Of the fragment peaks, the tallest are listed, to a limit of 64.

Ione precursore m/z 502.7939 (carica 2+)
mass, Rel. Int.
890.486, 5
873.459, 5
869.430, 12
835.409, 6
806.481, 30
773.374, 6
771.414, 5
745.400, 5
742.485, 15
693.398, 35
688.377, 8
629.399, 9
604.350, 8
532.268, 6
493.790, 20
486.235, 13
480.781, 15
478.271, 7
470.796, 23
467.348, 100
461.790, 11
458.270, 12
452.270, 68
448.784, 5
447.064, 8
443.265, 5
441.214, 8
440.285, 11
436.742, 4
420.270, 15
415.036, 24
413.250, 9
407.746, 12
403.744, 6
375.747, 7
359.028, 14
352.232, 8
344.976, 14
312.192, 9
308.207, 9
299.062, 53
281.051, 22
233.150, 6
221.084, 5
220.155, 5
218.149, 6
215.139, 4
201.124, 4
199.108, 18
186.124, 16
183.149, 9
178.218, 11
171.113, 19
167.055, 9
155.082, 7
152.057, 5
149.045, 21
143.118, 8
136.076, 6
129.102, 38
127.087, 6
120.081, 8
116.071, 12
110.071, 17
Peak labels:
- y2, 218.149
- y4, 478.271
- y6, 693.398
- y7, 806.481
- y7++, 403.744
- y8++, 452.270
- b2, 199.108
- b3, 312.192
- b8++, 458.270
- y2-NH3, 201.124
- y6-CH4SO, 629.399
- y7-CH4SO, 742.485
- y8-CH4SO++, 420.270
- y8-H2O++, 443.265
- a2, 171.113
- precursor-CH4SO++, 470.796
- precursor-H2O++, 493.790
Top candidate: TPLSKLM(ox)KA, almost certain
Molecular formula: C44H81N11O13S | Theoretical neutral mass: 1003.5736 Da | Precursor error: -0.4 ppm | Explained intensity: 33% | Bond coverage: 6 of 8 | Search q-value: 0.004 | Order not fixed by the main ion series: S4-K5, L6-M7

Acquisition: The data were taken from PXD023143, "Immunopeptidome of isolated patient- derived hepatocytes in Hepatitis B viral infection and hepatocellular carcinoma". This sample is of Homo sapiens origin. The sample: extract: HLA-I bound peptides (immunoprecipitation). There was no protease digestion in this experiment. Acquisition: HCD on Orbitrap Fusion Lumos.